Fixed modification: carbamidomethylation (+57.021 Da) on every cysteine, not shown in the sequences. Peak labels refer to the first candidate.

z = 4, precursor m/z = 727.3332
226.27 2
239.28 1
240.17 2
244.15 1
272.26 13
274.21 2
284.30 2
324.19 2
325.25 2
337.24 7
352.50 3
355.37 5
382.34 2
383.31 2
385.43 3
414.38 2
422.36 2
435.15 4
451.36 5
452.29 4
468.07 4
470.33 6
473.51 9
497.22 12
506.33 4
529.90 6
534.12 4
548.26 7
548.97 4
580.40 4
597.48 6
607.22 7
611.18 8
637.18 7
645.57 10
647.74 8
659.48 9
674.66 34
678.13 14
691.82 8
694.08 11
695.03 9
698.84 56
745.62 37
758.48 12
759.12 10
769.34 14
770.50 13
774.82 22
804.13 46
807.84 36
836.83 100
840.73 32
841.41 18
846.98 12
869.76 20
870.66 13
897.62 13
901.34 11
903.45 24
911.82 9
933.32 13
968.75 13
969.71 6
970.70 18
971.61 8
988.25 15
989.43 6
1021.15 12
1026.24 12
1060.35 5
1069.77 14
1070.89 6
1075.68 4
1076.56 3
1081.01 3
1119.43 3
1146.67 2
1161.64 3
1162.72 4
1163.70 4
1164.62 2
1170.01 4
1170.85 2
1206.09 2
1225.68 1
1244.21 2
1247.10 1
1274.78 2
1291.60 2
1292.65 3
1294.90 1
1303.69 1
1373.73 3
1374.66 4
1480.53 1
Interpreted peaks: 836.83 (y23^3+) | 745.62 (y21^3+) | 807.84 (y22^3+) | 903.45 (y25^3+) | 869.76 (y24^3+) | 988.25 (y18^2+) | 678.13 (y19^3+) | 272.26 (y2) | 758.48 (y13^2+) | 911.82 (b26^3+) | 597.48 (y10^2+) | 548.97 (y9^2+)
Sequence: QATVSWDSGGSDEAPPKPSRPGY[+79.9663]PSPR
Confidence: about even
Other contenders: QATVSWDSGGSDEAPPKPSRPGYPS[+79.9663]PR, about even
Localization is not certain.
Protein: Focal adhesion kinase 1 (PTK2, Q05397) | Position in protein: 698-724 | Protein's organism: Homo sapiens

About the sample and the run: The sample was sourced from Homo sapiens. Digestion: trypsin. Instrument: LTQ Orbitrap Velos. MS2 resolution: low (0.5 m/z tolerance).